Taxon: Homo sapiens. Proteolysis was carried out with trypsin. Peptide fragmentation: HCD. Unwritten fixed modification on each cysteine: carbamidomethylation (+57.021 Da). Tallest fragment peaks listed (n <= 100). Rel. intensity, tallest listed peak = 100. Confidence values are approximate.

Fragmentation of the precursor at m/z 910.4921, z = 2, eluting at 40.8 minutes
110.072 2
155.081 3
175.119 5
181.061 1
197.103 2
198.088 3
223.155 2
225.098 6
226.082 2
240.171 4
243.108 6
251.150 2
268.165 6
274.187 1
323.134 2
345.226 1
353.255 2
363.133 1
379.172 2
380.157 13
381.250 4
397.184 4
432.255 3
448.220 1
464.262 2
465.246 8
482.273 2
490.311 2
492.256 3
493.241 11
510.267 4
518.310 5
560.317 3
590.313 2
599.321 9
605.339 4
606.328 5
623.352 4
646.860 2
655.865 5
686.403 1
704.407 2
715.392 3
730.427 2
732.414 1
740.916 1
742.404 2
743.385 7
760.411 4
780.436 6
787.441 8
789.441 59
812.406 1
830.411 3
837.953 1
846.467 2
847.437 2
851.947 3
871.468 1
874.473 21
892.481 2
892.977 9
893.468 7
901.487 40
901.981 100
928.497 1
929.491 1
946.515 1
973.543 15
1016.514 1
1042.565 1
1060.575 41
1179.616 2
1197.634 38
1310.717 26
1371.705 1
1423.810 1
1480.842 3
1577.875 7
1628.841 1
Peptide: QNPGILHSVSGGLQSAVR
Estimated probability: 99%
Mods: none
Elemental formula: C77H130N26O25
Calculated monoisotopic mass: 1818.9700 Da
Mass error: -0.2 ppm
Share of listed intensity explained: 91%
Protein match: Proto-oncogene Wnt-1 (WNT1, P04628)
Position in protein: 74-91
Organism: Homo sapiens
Order taken from the database: G12-L13
Explained peaks:
imm H: 110.072
int. PG: 155.081
y1: 175.119
int. LH-CO: 223.155
b2-H2O: 225.098
b2-NH3: 226.082
b2: 243.108
int. LH: 251.150
int. PGI: 268.165
y2: 274.187
b3-NH3: 323.134
y3: 345.226
b4-H2O: 379.172
b4-NH3: 380.157
int. PGIL: 381.250
b4: 397.184
y4: 432.255
b9-NH3(2+): 465.246
a5: 482.273
b5-H2O: 492.256
b5-NH3: 493.241
b5: 510.267
int. PGILH: 518.310
y5: 560.317
y12-H2O(2+): 590.313
y12(2+): 599.321
b6-H2O: 605.339
b6-NH3: 606.328
b6: 623.352
y13-H2O(2+): 646.860
y13(2+): 655.865
y7: 730.427
a7: 732.414
y15(2+): 740.916
b7-H2O: 742.404
b7-NH3: 743.385
b7: 760.411
y16-H2O(2+): 780.436
y8: 787.441
y16(2+): 789.441
b8-NH3: 830.411
y17-NH3(2+): 837.953
y17(2+): 846.467
b8: 847.437
y9: 874.473
precursor-H2O(2+): 901.487
precursor-NH3(2+): 901.981
b9-H2O: 928.497
b9-NH3: 929.491
b9: 946.515
y10: 973.543
b10-NH3: 1016.514
y11-H2O: 1042.565
y11: 1060.575
y12-H2O: 1179.616
y12: 1197.634
y13: 1310.717
b14-NH3: 1371.705
y14: 1423.810
y16: 1577.875
b17-NH3: 1628.841